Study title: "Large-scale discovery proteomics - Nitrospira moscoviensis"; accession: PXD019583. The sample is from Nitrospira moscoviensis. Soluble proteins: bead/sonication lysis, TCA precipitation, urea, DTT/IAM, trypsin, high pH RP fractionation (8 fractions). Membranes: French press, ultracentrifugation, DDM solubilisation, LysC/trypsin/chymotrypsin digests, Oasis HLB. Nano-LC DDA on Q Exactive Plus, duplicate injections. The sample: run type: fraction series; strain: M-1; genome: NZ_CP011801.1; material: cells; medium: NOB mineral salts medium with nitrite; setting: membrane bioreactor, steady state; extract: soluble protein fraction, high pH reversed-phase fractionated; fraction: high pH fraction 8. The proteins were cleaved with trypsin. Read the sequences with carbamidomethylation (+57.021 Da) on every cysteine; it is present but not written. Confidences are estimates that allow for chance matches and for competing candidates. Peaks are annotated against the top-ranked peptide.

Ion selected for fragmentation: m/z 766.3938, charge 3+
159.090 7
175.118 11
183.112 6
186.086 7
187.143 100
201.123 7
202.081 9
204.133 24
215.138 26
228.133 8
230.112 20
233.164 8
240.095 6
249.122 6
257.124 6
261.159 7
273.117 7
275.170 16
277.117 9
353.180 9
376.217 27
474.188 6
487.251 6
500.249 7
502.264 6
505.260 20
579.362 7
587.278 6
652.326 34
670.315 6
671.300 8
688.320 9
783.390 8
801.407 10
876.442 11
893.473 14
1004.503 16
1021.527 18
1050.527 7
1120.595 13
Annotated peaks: y2 +GK = 204.133, y3 +A = 275.170, y4 +T = 376.217, y5 +E = 505.260, y6 +F = 652.326, y8 +QL = 893.473, y9 +Q = 1021.527, y10 +V = 1120.595, b2 +TI = 215.138, b7 = 688.320, b8 +L = 801.407, y5-H2O = 487.251, y8-NH3 = 876.442, y9-NH3 = 1004.503, y9-H2O++ = 502.264, b7-H2O = 670.315, b7-NH3 = 671.300, b8-H2O = 783.390, a2 = 187.143, IS-H2O internal = 183.112, GQ internal = 186.086, IS internal = 201.123, SN internal = 202.081, QV internal = 228.133, TQ internal = 230.112, LF-CO internal = 233.164, FT internal = 249.122, QQ internal = 257.124, LF internal = 261.159, SGQ internal = 273.117, FE internal = 277.117
Putative IDs:
1. TISNSGQLFTQVQQLFETAGK [high]
Molecular formula: C101H161N27O34 | Precursor mass error: -4.5 ppm | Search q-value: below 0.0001 | Organism: Nitrospira moscoviensis | Order taken from the database: T1-I2, S3-Q7, F9-Q11, Q14-L15, G20-K21